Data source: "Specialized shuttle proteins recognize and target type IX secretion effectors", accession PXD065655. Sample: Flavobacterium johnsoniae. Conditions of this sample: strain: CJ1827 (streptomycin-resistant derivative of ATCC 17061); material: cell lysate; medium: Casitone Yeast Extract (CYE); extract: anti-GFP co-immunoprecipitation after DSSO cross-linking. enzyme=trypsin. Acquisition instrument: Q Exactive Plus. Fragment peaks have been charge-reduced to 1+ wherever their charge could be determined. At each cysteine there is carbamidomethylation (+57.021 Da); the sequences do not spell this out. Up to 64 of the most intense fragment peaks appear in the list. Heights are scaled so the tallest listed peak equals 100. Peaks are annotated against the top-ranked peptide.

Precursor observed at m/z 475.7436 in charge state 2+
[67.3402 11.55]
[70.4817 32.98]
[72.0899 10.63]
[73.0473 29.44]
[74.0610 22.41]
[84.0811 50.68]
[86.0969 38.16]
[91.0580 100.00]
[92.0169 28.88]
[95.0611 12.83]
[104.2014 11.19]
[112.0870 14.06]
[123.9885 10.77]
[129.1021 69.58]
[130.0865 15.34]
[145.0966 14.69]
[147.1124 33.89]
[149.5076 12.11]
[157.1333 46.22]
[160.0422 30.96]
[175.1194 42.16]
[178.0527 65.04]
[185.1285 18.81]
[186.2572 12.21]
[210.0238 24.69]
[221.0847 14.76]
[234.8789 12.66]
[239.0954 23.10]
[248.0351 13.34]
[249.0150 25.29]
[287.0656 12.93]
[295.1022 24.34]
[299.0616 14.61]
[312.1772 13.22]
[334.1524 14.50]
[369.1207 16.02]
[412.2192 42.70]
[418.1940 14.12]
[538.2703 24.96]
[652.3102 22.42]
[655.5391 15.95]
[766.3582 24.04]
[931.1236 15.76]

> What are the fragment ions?
86.0969 imm(L/I)
112.0870 imm(R-17)
157.1333 a2
175.1194 y1
185.1285 b2
312.1772 y2
538.2703 y4
652.3102 y5
766.3582 y6

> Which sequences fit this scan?
ALNNPEHR - 98%